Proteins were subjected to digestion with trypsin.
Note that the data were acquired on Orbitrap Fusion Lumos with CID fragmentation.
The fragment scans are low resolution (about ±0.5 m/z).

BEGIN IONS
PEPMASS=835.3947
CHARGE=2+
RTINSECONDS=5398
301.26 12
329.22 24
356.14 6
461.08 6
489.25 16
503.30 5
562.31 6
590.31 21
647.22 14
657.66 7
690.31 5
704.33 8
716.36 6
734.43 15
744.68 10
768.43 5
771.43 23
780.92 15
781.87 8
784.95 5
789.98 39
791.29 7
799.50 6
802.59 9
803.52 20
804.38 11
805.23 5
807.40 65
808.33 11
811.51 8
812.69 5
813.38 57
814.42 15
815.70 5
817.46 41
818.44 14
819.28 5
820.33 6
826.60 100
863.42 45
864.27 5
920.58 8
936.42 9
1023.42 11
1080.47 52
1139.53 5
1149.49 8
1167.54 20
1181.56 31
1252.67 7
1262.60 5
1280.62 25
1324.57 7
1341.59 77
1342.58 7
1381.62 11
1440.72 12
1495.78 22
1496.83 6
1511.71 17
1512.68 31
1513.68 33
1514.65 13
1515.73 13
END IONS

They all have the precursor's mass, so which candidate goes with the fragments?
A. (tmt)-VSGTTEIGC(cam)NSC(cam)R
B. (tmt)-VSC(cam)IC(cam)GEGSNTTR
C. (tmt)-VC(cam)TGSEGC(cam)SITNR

(tmt)-VC(cam)TGSEGC(cam)SITNR, choice C.

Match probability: 0.99
Fragment ions:
mz,ion
301.26,a1+
329.22,b1+
489.25,b2+
503.30,y4+
562.31,a3+
590.31,y5+ or b3+
647.22,b4+
716.36,b5-H2O+
734.43,b5+
807.40,y7+
808.33,y7+ isotope
826.60,p-H2O++
863.42,b6+
864.27,b6+ isotope
920.58,b7+
936.42,y8+
1023.42,y9+
1080.47,y10+
1139.53,a9+
1149.49,b9-H2O+
1167.54,b9+
1181.56,y11+
1252.67,a10+
1262.60,b10-H2O+
1280.62,b10+
1324.57,y12-NH3+
1341.59,y12+
1342.58,y12+ isotope
1381.62,b11+
1495.78,b12+
1496.83,b12+ isotope